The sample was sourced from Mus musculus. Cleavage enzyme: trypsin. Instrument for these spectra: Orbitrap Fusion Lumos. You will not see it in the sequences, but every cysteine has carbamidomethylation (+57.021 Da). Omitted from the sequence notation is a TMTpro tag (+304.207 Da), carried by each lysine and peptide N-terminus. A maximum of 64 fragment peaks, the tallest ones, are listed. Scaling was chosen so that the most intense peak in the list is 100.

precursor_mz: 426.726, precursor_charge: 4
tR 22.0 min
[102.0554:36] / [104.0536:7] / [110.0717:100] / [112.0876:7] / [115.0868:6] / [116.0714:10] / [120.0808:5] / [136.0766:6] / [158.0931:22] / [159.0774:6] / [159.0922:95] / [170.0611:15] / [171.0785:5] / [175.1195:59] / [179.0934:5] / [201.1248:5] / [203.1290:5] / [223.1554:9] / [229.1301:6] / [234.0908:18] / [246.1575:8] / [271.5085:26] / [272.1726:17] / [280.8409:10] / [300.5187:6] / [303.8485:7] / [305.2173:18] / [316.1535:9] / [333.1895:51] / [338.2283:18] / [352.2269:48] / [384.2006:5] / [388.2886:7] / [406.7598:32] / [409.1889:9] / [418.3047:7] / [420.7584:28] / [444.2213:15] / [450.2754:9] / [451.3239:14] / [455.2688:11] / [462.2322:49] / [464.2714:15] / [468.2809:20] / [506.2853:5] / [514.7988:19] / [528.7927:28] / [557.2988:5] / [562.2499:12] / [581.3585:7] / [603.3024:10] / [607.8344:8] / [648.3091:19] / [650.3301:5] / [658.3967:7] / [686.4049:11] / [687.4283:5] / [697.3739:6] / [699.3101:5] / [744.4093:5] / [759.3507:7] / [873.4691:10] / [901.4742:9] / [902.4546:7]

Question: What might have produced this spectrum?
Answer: {"RLEHSEWESAR": "firm"}

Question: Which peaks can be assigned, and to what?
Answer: {"102.0554": "imm(E)", "110.0717": "imm(H)", "112.0876": "imm(R-NH3)", "158.0931": "y1-NH3", "159.0774": "internal-SA", "159.0922": "imm(W)", "175.1195": "y1", "229.1301": "y2-NH3", "246.1575": "y2", "280.8409": "b4^3", "305.2173": "intact tag", "333.1895": "y3", "352.2269": "b3^2", "420.7584": "b4^2", "444.2213": "y4-H2O", "455.2688": "b5-H2O^2", "462.2322": "y4", "464.2714": "b5^2", "528.7927": "b6^2", "648.3091": "y5", "759.3507": "y6-H2O"}

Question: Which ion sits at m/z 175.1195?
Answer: m/z 175.1195 is assigned as y1, that is, the last residue (R), charge 1+.